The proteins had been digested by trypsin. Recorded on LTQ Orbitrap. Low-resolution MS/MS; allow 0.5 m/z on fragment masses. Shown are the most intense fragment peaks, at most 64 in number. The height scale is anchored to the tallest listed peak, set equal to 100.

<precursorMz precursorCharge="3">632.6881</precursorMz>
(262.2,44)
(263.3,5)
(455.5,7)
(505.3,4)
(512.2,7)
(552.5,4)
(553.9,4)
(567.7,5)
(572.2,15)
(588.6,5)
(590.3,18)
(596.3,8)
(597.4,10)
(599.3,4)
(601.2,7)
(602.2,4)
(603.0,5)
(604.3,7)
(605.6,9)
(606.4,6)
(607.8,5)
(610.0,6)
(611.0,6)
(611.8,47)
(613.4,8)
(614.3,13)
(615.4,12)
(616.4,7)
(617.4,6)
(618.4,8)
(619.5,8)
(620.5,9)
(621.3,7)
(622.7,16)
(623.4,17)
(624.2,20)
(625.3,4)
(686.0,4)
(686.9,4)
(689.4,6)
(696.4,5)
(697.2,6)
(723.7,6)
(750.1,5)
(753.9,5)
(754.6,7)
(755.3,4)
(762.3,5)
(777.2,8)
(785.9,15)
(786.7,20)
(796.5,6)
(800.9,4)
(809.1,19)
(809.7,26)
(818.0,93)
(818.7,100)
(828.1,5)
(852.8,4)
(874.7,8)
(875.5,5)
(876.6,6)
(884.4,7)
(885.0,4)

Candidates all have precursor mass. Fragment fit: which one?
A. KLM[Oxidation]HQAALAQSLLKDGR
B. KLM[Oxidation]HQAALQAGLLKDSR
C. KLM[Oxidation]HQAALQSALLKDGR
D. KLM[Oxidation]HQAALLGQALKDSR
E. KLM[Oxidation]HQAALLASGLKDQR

The answer is D, KLM[Oxidation]HQAALLGQALKDSR. Matching b and y ions: 8 for A, 12 for B, 8 for C, 15 for D and 10 for E.

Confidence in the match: secure, 99%
What each peak is:
y2 262.2
y4 505.3
y16+++ 590.3
y5 618.4
y13++ 686.0
y6 689.4
y14++ 754.6
b7 796.5
b15-H2O++ 809.1
b15++ 818.0
y15++ 828.1
y8 874.7
y8 13C 875.5